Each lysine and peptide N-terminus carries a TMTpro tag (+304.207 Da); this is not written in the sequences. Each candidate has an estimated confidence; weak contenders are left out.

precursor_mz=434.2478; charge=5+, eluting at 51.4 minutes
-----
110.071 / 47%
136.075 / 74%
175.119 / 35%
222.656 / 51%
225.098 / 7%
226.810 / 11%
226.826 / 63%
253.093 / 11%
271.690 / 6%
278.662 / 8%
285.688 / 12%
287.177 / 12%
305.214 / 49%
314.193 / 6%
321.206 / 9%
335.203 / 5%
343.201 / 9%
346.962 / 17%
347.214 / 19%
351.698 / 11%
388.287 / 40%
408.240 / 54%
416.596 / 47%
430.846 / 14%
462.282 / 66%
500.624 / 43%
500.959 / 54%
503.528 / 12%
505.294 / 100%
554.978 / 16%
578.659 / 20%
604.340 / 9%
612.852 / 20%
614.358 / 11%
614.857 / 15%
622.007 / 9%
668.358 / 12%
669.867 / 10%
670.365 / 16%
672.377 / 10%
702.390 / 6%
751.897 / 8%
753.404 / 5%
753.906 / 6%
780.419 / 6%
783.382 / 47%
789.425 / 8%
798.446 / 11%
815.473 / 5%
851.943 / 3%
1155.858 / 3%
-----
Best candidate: EAYDHKLEELRR
Confidence in the match: confident
Other candidates: -
PTMs: only the fixed ones
Precursor error: -0.8 ppm
Matched intensity: 71%
Bond coverage: 10 of 11
Source protein: Acyl-CoA desaturase (Bd3068, Q6MIT0)
Position in protein: 334-345
Residues whose order the peaks leave open: L10-R11
Fragment ions: 110.071 immonium H | 136.075 immonium Y | 175.119 y(1) | 222.656 y(3)++ | 225.098 int DH-CO | 253.093 int DH | 278.662 y(4)-NH3++ | 287.177 y(4)++ | 305.214 intact tag | 314.193 y(2)-NH3 | 351.698 y(5)++ | 408.240 y(6)++ | 416.596 y(7)+++ | 430.846 parent-NH3^5 | 462.282 y(8)+++ | 500.624 y(9)+++ | 500.959 y(9)+++ isotope | 505.294 b(2) | 554.978 y(10)+++ | 578.659 y(11)+++ | 668.358 b(3) | 702.390 y(5) | 783.382 b(4) | 789.425 b(8)-NH3++ | 798.446 y(6)-NH3 | 815.473 y(6)

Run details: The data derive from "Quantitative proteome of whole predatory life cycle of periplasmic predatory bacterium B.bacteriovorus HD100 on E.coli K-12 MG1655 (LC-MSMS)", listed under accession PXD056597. Sample species: Bdellovibrio bacteriovorus HD100. Digestion: trypsin. Which instrument? Orbitrap Fusion Lumos.